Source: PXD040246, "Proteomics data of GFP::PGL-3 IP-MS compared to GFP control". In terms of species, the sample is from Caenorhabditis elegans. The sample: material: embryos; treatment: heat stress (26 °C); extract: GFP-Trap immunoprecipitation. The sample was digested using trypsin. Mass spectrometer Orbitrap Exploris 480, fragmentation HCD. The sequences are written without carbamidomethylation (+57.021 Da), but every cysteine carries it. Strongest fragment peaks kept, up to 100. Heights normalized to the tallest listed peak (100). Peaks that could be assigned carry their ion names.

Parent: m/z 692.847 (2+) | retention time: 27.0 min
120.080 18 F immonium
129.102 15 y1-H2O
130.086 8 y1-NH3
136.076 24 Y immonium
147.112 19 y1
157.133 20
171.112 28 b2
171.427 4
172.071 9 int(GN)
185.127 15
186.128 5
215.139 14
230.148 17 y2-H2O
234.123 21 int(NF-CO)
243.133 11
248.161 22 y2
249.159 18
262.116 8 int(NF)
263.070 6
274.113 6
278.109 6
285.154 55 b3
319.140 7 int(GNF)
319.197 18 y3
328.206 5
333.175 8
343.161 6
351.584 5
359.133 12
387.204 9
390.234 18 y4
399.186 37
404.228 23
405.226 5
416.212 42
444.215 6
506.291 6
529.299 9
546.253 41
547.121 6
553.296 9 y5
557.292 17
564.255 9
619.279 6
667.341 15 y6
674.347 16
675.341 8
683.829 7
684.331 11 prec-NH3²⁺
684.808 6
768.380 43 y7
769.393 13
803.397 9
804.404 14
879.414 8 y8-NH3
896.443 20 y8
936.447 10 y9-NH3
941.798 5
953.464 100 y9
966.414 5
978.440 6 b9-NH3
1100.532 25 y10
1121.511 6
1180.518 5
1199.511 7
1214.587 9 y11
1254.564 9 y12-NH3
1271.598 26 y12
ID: IGNFGQTNYAATK [99%]
Protein match: (3R)-3-hydroxyacyl-CoA dehydrogenase (dhs-11, A0A163UT65)
Residues: 144-156
Taxon: Caenorhabditis elegans
Precursor neutral mass: 1383.679 Da
Order taken from the database: none